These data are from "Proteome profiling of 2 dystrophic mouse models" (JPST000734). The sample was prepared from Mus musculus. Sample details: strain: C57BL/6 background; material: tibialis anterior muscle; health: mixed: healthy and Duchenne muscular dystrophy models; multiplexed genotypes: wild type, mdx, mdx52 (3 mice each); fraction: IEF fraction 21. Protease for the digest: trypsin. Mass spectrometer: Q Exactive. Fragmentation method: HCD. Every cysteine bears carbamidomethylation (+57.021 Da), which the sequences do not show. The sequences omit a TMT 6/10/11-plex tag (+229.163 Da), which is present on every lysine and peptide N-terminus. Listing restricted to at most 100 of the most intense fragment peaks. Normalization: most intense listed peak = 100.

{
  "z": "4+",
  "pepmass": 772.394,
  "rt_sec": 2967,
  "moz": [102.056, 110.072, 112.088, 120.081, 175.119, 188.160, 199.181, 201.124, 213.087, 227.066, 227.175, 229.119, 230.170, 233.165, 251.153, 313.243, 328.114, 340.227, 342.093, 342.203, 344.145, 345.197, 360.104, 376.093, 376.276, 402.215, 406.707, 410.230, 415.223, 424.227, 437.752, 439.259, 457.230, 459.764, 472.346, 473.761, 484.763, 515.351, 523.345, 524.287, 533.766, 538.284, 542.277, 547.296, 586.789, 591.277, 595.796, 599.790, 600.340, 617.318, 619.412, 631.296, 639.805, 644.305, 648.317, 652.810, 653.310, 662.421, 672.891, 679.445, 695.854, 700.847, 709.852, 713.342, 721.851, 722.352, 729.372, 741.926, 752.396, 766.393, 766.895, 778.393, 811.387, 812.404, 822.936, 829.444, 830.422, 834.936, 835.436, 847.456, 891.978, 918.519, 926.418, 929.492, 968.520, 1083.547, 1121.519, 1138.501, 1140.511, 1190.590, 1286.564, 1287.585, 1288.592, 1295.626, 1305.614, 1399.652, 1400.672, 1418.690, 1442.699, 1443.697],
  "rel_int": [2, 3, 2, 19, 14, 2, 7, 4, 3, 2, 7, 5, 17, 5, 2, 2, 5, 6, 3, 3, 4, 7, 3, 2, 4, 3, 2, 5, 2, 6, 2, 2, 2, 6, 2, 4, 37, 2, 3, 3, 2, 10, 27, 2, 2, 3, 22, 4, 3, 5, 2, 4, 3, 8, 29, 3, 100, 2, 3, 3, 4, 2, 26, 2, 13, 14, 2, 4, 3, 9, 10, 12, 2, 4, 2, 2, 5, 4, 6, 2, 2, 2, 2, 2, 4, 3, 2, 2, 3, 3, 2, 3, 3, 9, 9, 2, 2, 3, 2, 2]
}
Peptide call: DRTSGTVEDDLIIFPDDCEFKR, high
Modified residues: only the fixed ones; Formula: C128[13C]8H214N32[15N]2O45S; Theoretical neutral mass: 3085.5432 Da; Explained intensity: 83%; Neutral mass: 3085.547 Da; Order not fixed by the main ion series: T3-T6, C18-E19, F20-K21
Fragment matches:
102.056,imm. E
112.088,imm. R-NH3
120.081,imm. F
175.119,y1
199.181,internal LI-CO
201.124,internal TV
213.087,internal PD
227.175,internal LI
229.119,internal VE
230.170,whole tag
251.153,b2++
328.114,internal PDD
340.227,y3++
342.093,internal EDD-H2O
342.203,internal DLI
344.145,internal VED
345.197,b1
360.104,internal EDD
415.223,b6-H2O++
424.227,b6++
457.230,internal DDLI
473.761,b7++
484.763,y5++
515.351,y2-NH3
533.766,y6-NH3++
538.284,b8++
542.277,y6++
586.789,b9-H2O++
591.277,y7-NH3++
595.796,b9++
599.790,y7++
639.805,y8-NH3++
644.305,b10-H2O++
648.317,y8++
653.310,b10++
662.421,y3-NH3
679.445,y3
700.847,b11-H2O++
709.852,b11++
713.342,y9-NH3++
721.851,y9++
722.352,y9++ M+1
729.372,b5-NH3
766.393,b12++
766.895,b12++ M+1
778.393,y10++
822.936,b13++
829.444,b6-H2O
830.422,b6-NH3
834.936,y11++
835.436,y11++ M+1
929.492,b7-NH3
968.520,y5
1083.547,y6
1190.590,b9
1288.592,b10-NH3
1295.626,y8
1305.614,b10
1418.690,b11
1442.699,y9
1443.697,y9 M+1